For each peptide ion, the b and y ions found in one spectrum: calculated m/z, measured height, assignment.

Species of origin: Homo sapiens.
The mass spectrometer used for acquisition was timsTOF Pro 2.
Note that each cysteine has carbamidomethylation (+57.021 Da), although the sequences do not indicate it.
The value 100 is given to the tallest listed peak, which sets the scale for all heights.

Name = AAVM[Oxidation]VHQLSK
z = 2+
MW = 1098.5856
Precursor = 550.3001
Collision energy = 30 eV
mz[234.145]=61.2 (y2)
mz[347.229]=62.2 (y3)
mz[389.185]=80.6 (b4)
mz[475.287]=59.2 (y4)
mz[488.254]=81.5 (b5)
mz[612.346]=100.0 (y5)
mz[625.313]=20.4 (b6)
mz[711.415]=82.5 (y6)
mz[753.371]=21.4 (b7)
mz[858.450]=74.8 (y7)
mz[866.455]=46.6 (b8)
mz[953.487]=40.8 (b9)
mz[957.519]=85.4 (y8)
$$$$

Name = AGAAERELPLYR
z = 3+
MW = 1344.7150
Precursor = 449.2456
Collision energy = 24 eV
mz[200.103]=4.2 (b3)
mz[274.663]=6.0 (y4^2+)
mz[338.182]=6.4 (y2)
mz[399.709]=2.6 (b8^2+)
mz[451.266]=5.8 (y3)
mz[473.777]=3.3 (y7^2+)
mz[538.298]=13.4 (y8^2+)
mz[548.319]=40.5 (y4)
mz[556.284]=4.6 (b6)
mz[573.817]=20.2 (y9^2+)
mz[609.336]=54.6 (y10^2+)
mz[637.846]=100.0 (y11^2+)
mz[661.403]=2.9 (y5)
mz[685.326]=10.0 (b7)
mz[790.446]=4.2 (y6)
mz[798.410]=9.8 (b8)
$$$$

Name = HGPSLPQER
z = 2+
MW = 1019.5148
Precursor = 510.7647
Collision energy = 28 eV
mz[492.257]=51.0 (b5)
mz[529.273]=100.0 (y4)
mz[589.309]=72.5 (b6)
mz[642.357]=66.3 (y5)
mz[717.368]=39.8 (b7)
mz[729.389]=72.5 (y6)
mz[826.442]=51.0 (y7)
mz[846.410]=69.4 (b8)
mz[883.463]=57.1 (y8)
$$$$

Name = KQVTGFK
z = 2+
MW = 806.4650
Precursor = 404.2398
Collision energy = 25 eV
mz[294.181]=37.3 (y2)
mz[351.203]=100.0 (y3)
mz[452.250]=59.1 (y4)
mz[551.319]=84.5 (y5)
mz[661.367]=53.6 (b6)
mz[679.377]=76.4 (y6)
$$$$

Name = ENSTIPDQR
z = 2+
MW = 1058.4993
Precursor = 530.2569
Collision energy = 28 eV
mz[303.178]=18.1 (y2)
mz[432.173]=17.4 (b4)
mz[515.257]=100.0 (y4)
mz[545.257]=13.3 (b5)
mz[628.341]=8.8 (y5)
mz[729.389]=8.8 (y6)
mz[816.421]=35.7 (y7)
$$$$

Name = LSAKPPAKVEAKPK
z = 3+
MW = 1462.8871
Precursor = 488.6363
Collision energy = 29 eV
mz[244.166]=12.2 (y2)
mz[272.160]=12.7 (b3)
mz[372.261]=3.9 (y3)
mz[400.255]=17.1 (b4)
mz[443.298]=22.6 (y4)
mz[484.300]=9.3 (y9^2+)
mz[497.308]=9.0 (b5)
mz[511.306]=18.5 (b10^2+)
mz[532.827]=100.0 (y10^2+)
mz[572.340]=33.9 (y5)
mz[594.361]=7.1 (b6)
mz[596.874]=35.8 (y11^2+)
mz[610.872]=10.8 (b12^2+)
mz[632.393]=32.6 (y12^2+)
mz[665.398]=15.5 (b7)
mz[671.409]=30.3 (y6)
mz[675.909]=59.6 (y13^2+)
mz[793.493]=11.8 (b8)
mz[799.504]=12.2 (y7)
mz[870.541]=10.9 (y8)
mz[967.594]=22.4 (y9)
mz[1021.604]=1.9 (b10)
mz[1064.646]=27.7 (y10)
mz[1192.741]=7.4 (y11)
$$$$

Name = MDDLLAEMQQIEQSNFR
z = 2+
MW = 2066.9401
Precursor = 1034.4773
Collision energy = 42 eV
mz[247.075]=58.4 (b2)
mz[362.102]=36.8 (b3)
mz[436.230]=16.8 (y3)
mz[475.186]=47.2 (b4)
mz[523.262]=50.4 (y4)
mz[588.270]=53.6 (b5)
mz[651.321]=43.2 (y5)
mz[659.307]=46.4 (b6)
mz[780.363]=58.4 (y6)
mz[788.349]=44.8 (b7)
mz[893.448]=100.0 (y7)
mz[919.390]=46.4 (b8)
mz[1021.506]=16.8 (y8)
mz[1047.448]=18.4 (b9)
mz[1149.565]=35.2 (y9)
mz[1175.507]=16.8 (b10)
mz[1280.605]=21.6 (y10)
mz[1288.591]=16.0 (b11)
mz[1409.648]=9.6 (y11)
mz[1417.634]=41.6 (b12)
mz[1480.685]=20.0 (y12)
mz[1593.769]=22.4 (y13)
$$$$

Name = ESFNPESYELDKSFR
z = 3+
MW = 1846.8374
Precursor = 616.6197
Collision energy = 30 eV
mz[217.082]=6.5 (b2)
mz[269.161]=1.4 (y4^2+)
mz[322.187]=7.4 (y2)
mz[364.150]=4.2 (b3)
mz[383.216]=7.4 (y6^2+)
mz[409.219]=5.3 (y3)
mz[447.738]=5.9 (y7^2+)
mz[478.193]=6.5 (b4)
mz[529.269]=7.8 (y8^2+)
mz[537.314]=6.8 (y4)
mz[572.785]=10.9 (y9^2+)
mz[575.246]=8.9 (b5)
mz[637.307]=7.4 (y10^2+)
mz[652.341]=5.9 (y5)
mz[685.833]=100.0 (y11^2+)
mz[704.289]=13.1 (b6)
mz[720.320]=5.9 (b12^2+)
mz[742.854]=22.1 (y12^2+)
mz[765.425]=6.6 (y6)
mz[816.389]=16.5 (y13^2+)
mz[859.905]=8.5 (y14^2+)
mz[894.468]=6.6 (y7)
mz[1057.531]=6.1 (y8)
mz[1144.563]=5.0 (y9)
mz[1273.606]=3.0 (y10)
$$$$

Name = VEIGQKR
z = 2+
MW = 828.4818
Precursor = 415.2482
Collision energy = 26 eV
mz[229.118]=49.1 (b2)
mz[303.214]=26.3 (y2)
mz[342.202]=17.8 (b3)
mz[431.272]=33.1 (y3)
mz[488.294]=91.9 (y4)
mz[601.378]=100.0 (y5)
mz[655.377]=15.7 (b6)
mz[730.421]=72.9 (y6)
$$$$

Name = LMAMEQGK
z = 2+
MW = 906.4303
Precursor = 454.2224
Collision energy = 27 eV
mz[204.134]=67.8 (y2)
mz[245.132]=47.8 (b2)
mz[461.235]=37.4 (y4)
mz[576.252]=8.7 (b5)
mz[592.276]=37.4 (y5)
mz[663.313]=100.0 (y6)
mz[794.354]=77.4 (y7)
$$$$

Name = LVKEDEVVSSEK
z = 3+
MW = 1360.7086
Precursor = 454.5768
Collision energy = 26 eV
mz[275.148]=27.0 (y5^2+)
mz[276.155]=22.9 (y2)
mz[324.682]=27.2 (y6^2+)
mz[341.255]=18.9 (b3)
mz[357.687]=17.4 (b6^2+)
mz[363.187]=25.4 (y3)
mz[407.221]=11.6 (b7^2+)
mz[450.219]=63.2 (y4)
mz[470.297]=15.1 (b4)
mz[549.288]=65.7 (y5)
mz[575.285]=31.7 (y10^2+)
mz[585.324]=13.1 (b5)
mz[624.820]=54.6 (y11^2+)
mz[648.356]=24.4 (y6)
mz[714.367]=100.0 (b6)
mz[777.399]=8.8 (y7)
mz[813.435]=29.5 (b7)
mz[892.426]=12.6 (y8)
mz[912.504]=16.6 (b8)
mz[999.536]=8.8 (b9)
mz[1021.468]=9.6 (y9)
$$$$

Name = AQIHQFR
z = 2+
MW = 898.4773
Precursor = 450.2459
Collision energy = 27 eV
mz[200.103]=8.0 (b2)
mz[313.187]=7.2 (b3)
mz[322.187]=8.8 (y2)
mz[450.246]=100.0 (y3)
mz[578.305]=17.2 (b5)
mz[587.305]=86.7 (y4)
mz[700.389]=38.8 (y5)
mz[725.373]=6.8 (b6)
mz[828.448]=11.5 (y6)
$$$$

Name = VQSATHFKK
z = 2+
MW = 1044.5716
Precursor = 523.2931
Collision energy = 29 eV
mz[422.276]=47.4 (y3)
mz[559.335]=38.8 (y4)
mz[660.383]=25.0 (y5)
mz[731.420]=43.1 (y6)
mz[771.378]=29.3 (b7)
mz[818.452]=100.0 (y7)
mz[899.473]=43.1 (b8)
mz[946.510]=21.6 (y8)
$$$$